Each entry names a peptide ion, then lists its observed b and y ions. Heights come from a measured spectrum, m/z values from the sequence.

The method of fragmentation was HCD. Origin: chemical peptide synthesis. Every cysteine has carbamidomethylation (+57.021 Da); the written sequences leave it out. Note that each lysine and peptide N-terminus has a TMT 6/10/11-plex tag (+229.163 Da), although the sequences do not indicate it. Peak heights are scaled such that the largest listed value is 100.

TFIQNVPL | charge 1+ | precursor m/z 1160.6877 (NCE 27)
932.540 [100] b6, 833.472 [44] b5
591.370 [14] b3, 719.429 [13] b4
478.286 [7] b2, 331.218 [2] b1
229.155 [1] y2

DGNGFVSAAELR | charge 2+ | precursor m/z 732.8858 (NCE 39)
288.203 [100] y2, 175.119 [73] y1
720.351 [58] b5, 1120.575 [50] y11
345.197 [42] b1, 573.283 [30] b4
819.420 [29] b6, 1177.569 [26] b10
977.489 [22] b8, 1048.526 [22] b9
906.452 [18] b7, 516.262 [17] b3
949.510 [15] y9, 646.352 [14] y6
488.283 [12] y4, 402.219 [9] b2
745.420 [9] y7, 559.320 [7] y5
1063.553 [6] y10, 417.246 [5] y3
892.489 [5] y8

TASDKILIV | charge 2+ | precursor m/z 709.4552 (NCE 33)
594.374 [100] b7^2, 650.916 [93] b8^2
537.832 [33] b6^2, 604.314 [21] b4
814.596 [13] y5, 481.290 [9] b5^2
331.218 [6] b1, 1087.692 [5] y8
402.255 [4] b2, 1016.655 [3] y7
231.170 [2] y2, 489.287 [2] b3
929.623 [1] y6, 1074.656 [1] b6
1187.740 [1] b7

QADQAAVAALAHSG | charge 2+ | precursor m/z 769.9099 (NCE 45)
814.426 [100] b6, 743.389 [68] b5
544.293 [56] b3, 672.351 [55] b4
913.494 [29] b7, 358.229 [26] b1
984.531 [23] b8, 300.130 [22] y3
429.266 [13] b2, 1055.568 [11] b9
163.071 [2] y2, 371.167 [2] y4
725.394 [2] y8, 1168.652 [2] b10
796.431 [1] y9

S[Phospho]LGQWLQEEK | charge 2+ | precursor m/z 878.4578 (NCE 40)
376.276 [100] y1, 505.318 [66] y2
634.361 [56] y3, 762.419 [56] y4
875.504 [43] y5, 397.169 [38] b1
1061.583 [22] y6, 695.333 [15] b4
1246.663 [13] y8, 567.274 [8] b3
881.412 [5] b5, 1359.747 [5] y9
1189.641 [3] y7

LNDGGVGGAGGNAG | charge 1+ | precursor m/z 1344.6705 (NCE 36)
572.324 [100] b3, 686.367 [65] b5
343.254 [33] b1, 899.478 [30] b8
457.297 [26] b2, 785.435 [24] b6
842.457 [24] b7, 629.346 [19] b4
970.516 [10] b9, 1198.601 [10] b12
1027.537 [9] b10, 1084.558 [3] b11
503.221 [2] y7, 560.242 [2] y8
1269.639 [2] b13

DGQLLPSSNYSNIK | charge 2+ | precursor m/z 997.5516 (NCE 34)
756.445 [100] b5, 643.361 [79] b4
1238.658 [76] y9, 345.197 [50] b1
530.277 [47] b3, 376.276 [44] y1
489.360 [16] y2, 690.435 [16] y4
603.403 [11] y3, 402.219 [10] b2
853.498 [10] y5, 1351.742 [10] y10
1141.605 [9] y8, 967.541 [6] y6
1054.573 [6] y7, 1649.906 [5] y13
1505.743 [4] b12, 940.530 [3] b7
1027.562 [3] b8, 1464.826 [3] y11
619.833 [2] y9^2, 676.375 [2] y10^2
1618.827 [2] b13

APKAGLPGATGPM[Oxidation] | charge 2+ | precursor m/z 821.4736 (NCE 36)
263.106 [100] y2, 320.127 [44] y3
498.834 [43] b6^2, 301.207 [36] b1
611.390 [30] b9^2, 996.661 [30] b6
575.871 [24] b8^2, 661.913 [23] b10^2
690.424 [22] b11^2, 166.053 [19] y1
883.577 [19] b5, 421.175 [13] y4
646.286 [12] y7, 755.518 [8] b3
826.555 [8] b4, 1150.735 [5] b8
547.360 [4] b7^2, 1221.772 [4] b9
398.260 [2] b2, 738.951 [2] b12^2
1322.820 [2] b10, 1379.841 [2] b11
492.212 [1] y5

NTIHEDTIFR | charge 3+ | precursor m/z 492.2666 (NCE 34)
445.261 [100] b2, 558.345 [90] b3
780.389 [42] y6, 536.319 [36] y4
651.346 [36] y5, 348.206 [31] b4^2
459.227 [29] y7^2, 175.119 [23] y1
470.240 [17] b6^2, 344.213 [16] b1
412.727 [12] b5^2, 917.448 [11] y7
322.187 [10] y2, 435.271 [8] y3
520.764 [7] b7^2, 695.404 [3] b4

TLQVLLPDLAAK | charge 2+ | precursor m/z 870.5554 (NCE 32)
843.514 [100] y6, 897.597 [70] b6
784.513 [58] b5, 671.429 [41] b4
572.361 [37] b3, 631.434 [32] y4
956.598 [26] y7, 1069.682 [25] y8
376.276 [19] y1, 444.302 [19] b2
331.218 [16] b1, 447.313 [16] y2
518.350 [11] y3, 1109.677 [11] b8
1168.750 [11] y9, 1296.809 [7] y10
1409.893 [5] y11, 746.461 [4] y5
1293.798 [4] b10, 1222.761 [3] b9
1364.835 [3] b11

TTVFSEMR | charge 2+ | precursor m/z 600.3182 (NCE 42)
306.159 [100] y2, 175.119 [81] y1
531.334 [58] b3, 432.266 [40] b2
678.402 [33] b4, 331.218 [22] b1
765.434 [22] b5, 894.477 [15] b6
869.419 [11] y7, 522.234 [7] y4
669.302 [7] y5, 768.371 [7] y6
435.202 [4] y3

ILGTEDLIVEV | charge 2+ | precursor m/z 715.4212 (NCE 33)
971.561 [100] b7, 858.477 [84] b6
1084.645 [50] b8, 1183.714 [13] b9
247.129 [7] y2, 614.407 [7] b4
343.254 [6] b1, 346.197 [6] y3
743.450 [6] b5, 456.338 [5] b2
513.360 [3] b3, 118.086 [1] y1

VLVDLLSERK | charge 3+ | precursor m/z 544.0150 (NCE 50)
656.418 [100] b4, 329.239 [72] b1
442.323 [59] b2, 376.276 [42] y1
541.391 [20] b3, 487.813 [9] y6^2
769.502 [9] b5, 266.692 [8] y2^2
974.620 [5] y6, 532.377 [4] y2
748.451 [3] y4, 1089.646 [3] y7
374.729 [2] y4^2, 861.536 [2] y5
1098.661 [2] b8, 1188.715 [2] y8
1301.799 [2] y9, 431.271 [1] y5^2
651.403 [1] y9^2, 661.419 [1] y3
882.586 [1] b6

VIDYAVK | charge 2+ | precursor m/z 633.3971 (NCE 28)
557.350 [100] b3, 709.445 [81] y4
329.239 [65] b1, 376.276 [40] y1
937.556 [32] y6, 442.323 [28] b2
824.472 [24] y5, 546.381 [18] y3
475.344 [16] y2, 791.450 [16] b5
890.518 [15] b6, 720.413 [13] b4